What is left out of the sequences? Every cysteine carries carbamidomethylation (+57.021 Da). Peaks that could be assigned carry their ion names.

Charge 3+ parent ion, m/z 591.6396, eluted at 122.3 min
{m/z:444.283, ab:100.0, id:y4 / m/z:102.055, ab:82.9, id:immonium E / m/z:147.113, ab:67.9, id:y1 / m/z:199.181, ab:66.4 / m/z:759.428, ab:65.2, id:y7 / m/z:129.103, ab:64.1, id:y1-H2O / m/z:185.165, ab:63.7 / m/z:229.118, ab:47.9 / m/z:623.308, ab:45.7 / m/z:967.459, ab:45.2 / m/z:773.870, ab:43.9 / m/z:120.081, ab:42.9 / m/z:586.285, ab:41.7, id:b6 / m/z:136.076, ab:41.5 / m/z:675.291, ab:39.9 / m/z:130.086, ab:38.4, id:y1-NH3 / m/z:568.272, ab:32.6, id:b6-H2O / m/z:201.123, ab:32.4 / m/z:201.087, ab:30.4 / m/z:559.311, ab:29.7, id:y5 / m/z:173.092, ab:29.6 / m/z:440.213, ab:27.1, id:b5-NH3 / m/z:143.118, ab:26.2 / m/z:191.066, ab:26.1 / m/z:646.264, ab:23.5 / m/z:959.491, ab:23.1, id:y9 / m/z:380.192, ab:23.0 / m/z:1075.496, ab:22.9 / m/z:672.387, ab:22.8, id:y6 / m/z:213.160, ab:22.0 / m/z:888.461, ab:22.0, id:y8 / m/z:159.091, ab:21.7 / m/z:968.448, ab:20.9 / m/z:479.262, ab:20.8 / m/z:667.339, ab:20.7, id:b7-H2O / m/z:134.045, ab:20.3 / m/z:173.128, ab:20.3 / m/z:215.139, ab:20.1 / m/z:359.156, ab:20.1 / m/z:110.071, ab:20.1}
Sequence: QGTAVEVEAESLDPTVK (prob. 90%)
Molecular formula: C75H125N19O30; Calculated monoisotopic mass: 1771.8840 Da; Mass error: +7.3 ppm; Matched intensity: 43%; Bonds covered: 8 of 16; Protein: Nuclear autoantigenic sperm protein (NASP, P49321); Organism: Homo sapiens; Measured neutral mass: 1771.897 Da

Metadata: Species of origin: Homo sapiens. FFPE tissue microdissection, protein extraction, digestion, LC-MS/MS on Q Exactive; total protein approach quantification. Experimental condition: material: colorectal tissue, microdissected cells (FFPE); clinical group: cancer. The digestion used trypsin. Which fragmentation method? HCD.